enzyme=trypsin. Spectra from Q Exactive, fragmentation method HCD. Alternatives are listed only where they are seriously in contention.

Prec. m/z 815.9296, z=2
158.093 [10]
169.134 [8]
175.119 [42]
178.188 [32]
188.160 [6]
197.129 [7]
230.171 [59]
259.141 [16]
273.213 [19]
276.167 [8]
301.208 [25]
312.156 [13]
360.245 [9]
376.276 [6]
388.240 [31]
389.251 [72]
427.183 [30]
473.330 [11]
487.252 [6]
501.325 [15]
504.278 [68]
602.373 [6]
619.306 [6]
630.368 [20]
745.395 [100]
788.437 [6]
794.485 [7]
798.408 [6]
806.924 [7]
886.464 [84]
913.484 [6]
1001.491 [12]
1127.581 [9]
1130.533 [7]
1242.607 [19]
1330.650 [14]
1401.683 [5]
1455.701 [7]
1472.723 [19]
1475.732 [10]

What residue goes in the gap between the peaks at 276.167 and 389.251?
The distance between the peaks is 113.084, which fits the residue mass of leucine or isoleucine (L/I), 113.084.

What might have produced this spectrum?
(+229.16)-ASLEDAPVDDLTR
P(correct): 0.98

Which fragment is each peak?
b5	745.395
y8	886.464
y3	389.251
y4	504.278
whole tag	230.171
y1	175.119
b2	388.240
internal PVDD	427.183
b1	301.208
b4	630.368
a1	273.213
b10	1242.607
y2-NH3	259.141
b3	501.325
y12	1330.650
internal PVD	312.156
y9	1001.491
a3	473.330
y1-NH3	158.093
b9	1127.581
a2	360.245
y2	276.167
internal PV-CO	169.134
y10	1130.533
parent-H2O^2+	806.924
internal PV	197.129
b7	913.484
y5	619.306
a4	602.373
y4-NH3	487.252

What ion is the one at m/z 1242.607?
The annotation at m/z 1242.607 is b10, which stands for the first 10 residues (ASLEDAPVDD), charge 1+.

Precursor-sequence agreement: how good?
The expected m/z is 815.9279, making the error +2.1 ppm.

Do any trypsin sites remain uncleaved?
No site was missed.